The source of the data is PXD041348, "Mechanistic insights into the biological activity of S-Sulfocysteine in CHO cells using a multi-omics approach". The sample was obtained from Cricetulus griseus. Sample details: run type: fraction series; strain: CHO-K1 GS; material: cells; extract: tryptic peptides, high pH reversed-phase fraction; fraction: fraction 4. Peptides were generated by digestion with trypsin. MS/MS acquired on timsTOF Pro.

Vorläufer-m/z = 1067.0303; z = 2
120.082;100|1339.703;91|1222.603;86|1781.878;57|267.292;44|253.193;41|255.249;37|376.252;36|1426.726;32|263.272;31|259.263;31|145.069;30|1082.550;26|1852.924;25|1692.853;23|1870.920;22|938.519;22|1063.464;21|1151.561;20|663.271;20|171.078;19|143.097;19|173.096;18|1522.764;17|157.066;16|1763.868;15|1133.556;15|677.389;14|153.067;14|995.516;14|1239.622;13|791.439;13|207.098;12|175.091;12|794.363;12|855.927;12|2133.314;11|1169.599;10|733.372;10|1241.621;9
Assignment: [+304.2071]-APGFGGFGSSAVSGGSTAAMI
ID confidence: 99%
Modified residues: a TMTpro tag on the N-terminus; Calculated monoisotopic mass: 2132.0533 Da; Mass error: -3.4 ppm; Matched intensity: 56%; Backbone bonds with an ion: 10 of 20; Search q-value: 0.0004; Termini: one end was not made by the enzyme
Interpreted peaks: y9 (794.363), b1 (376.252), b4 (677.389), b6 (791.439), b7 (938.519), b8 (995.516), b9 (1082.550), b10 (1169.599), b12 (1339.703), b13 (1426.726), b19 (1870.920), b10-H2O (1151.561), b11-H2O (1222.603), b15-H2O (1522.764), b18-H2O (1781.878), b19-H2O (1852.924), Imm-F (120.082)